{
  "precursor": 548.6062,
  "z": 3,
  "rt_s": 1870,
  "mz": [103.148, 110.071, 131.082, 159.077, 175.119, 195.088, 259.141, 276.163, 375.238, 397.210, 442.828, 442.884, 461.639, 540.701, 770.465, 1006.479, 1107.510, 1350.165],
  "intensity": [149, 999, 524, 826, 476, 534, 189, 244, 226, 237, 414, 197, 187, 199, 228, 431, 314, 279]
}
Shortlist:
#1 TGALGHTGSDGSDLVTR	probable, 90%
Modified residues: none
Monoisotopic mass: 1642.7911 Da
Backbone bonds with an ion: 6 of 16
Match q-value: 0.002
Observed mass: 1642.797 Da
Order not fixed by the main ion series: T1-G2, A3-H6, G8-L14
Matched peaks:
- 110.07: Imm-H
- 131.08: a(2)
- 159.08: b(2)
- 175.12: y(1)
- 195.09: int GH
- 259.14: y(2)-NH3
- 276.16: y(2)
- 375.24: y(3)
- 1006.48: y(10)
- 1107.51: y(11)

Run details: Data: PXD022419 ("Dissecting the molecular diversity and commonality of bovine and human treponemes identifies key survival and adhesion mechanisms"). Protein cleavage by trypsin. The instrument used was Q Exactive.